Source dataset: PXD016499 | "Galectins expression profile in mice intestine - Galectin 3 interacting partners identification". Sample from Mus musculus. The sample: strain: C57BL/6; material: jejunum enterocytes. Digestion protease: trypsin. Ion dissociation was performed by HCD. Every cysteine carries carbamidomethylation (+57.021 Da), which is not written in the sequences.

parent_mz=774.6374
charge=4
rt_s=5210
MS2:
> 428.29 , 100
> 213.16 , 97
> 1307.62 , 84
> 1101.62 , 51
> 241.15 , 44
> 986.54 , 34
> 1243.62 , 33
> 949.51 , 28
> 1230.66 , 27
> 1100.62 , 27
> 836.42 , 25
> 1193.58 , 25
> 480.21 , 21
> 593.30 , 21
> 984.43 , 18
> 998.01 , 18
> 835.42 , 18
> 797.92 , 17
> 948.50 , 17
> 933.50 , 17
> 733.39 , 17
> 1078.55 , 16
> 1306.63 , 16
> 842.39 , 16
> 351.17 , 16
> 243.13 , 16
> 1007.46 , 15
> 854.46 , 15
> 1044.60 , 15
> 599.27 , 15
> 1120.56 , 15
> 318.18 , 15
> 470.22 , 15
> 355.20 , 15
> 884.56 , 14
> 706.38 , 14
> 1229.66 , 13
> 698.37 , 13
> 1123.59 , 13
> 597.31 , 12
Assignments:
597.31 → b5
698.37 → b6
733.39 → y14++
797.92 → y15++
842.39 → b16-H2O++
854.46 → y16++
933.50 → y18++
984.43 → b9-H2O
986.54 → y9
998.01 → y19++
1123.59 → y10
Peptide matches:
#1 HFLQATGCSVESALEAASLHPAQMLGLEK: highly likely, 90%
Mods: only the fixed ones
Chemical formula: C134H215N37O43S2
Mass error: -0.4 ppm
Cleavages seen: 9 of 28
Source protein: N-acetylglucosamine-6-phosphate deacetylase (Amdhd2, Q8JZV7)
Position in protein: 341-369